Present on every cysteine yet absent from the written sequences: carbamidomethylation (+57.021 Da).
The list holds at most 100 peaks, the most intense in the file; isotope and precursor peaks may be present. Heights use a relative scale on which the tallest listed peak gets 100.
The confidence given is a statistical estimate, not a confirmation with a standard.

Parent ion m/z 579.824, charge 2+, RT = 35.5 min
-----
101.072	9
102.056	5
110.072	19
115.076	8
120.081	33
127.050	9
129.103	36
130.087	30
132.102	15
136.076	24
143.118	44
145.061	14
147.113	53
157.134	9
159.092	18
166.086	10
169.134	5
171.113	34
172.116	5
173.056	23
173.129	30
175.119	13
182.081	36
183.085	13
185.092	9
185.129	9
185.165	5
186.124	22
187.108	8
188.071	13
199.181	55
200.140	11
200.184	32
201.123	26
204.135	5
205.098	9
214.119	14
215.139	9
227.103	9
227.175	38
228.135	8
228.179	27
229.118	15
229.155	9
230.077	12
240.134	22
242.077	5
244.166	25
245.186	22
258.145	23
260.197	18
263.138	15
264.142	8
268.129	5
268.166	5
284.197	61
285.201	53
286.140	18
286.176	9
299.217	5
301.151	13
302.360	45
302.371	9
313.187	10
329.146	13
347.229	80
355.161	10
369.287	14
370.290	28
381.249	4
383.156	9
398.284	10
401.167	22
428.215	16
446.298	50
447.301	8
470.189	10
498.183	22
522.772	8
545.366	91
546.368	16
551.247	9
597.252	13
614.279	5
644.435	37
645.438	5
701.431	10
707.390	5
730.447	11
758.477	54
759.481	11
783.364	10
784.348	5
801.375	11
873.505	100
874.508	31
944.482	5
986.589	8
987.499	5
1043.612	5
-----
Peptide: N(+0.98)GLDNVVVSIK
Est. probability: 99%
PTMs: deamidation on N1
Chemical formula: C50H87N13O18
Bonds covered: 10 of 10
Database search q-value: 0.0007
Neutral mass: 1157.633 Da
Peaks accounted for: 147.113 (y1) | 260.197 (y2) | 347.229 (y3) | 446.298 (y4) | 545.366 (y5) | 644.435 (y6) | 758.477 (y7) | 873.505 (y8) | 986.589 (y9) | 1043.612 (y10) | 173.056 (b2) | 286.140 (b3) | 401.167 (b4) | 614.279 (b6) | 129.103 (y1-H2O) | 130.087 (y1-NH3) | 268.129 (b3-H2O) | 383.156 (b4-H2O) | 498.183 (b5-NH3) | 597.252 (b6-NH3) | 145.061 (a2) | 258.145 (a3) | 268.166 (int VVS-H2O) | 286.176 (int VVS) | 313.187 (int NVV) | 329.146 (int DNV) | 428.215 (int DNVV) | 447.301 (y4+i) | 546.368 (y5+i) | 645.438 (y6+i) | 759.481 (y7+i) | 874.508 (y8+i)

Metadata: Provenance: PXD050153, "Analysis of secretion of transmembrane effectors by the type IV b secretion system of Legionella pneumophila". The material is from Legionella pneumophila. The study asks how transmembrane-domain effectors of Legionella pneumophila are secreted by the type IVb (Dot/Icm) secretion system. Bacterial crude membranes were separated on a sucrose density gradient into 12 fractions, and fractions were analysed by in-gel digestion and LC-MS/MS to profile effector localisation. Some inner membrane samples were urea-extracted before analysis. Digestion was done with trypsin. MS2 spectra: HCD, acquired on Q Exactive.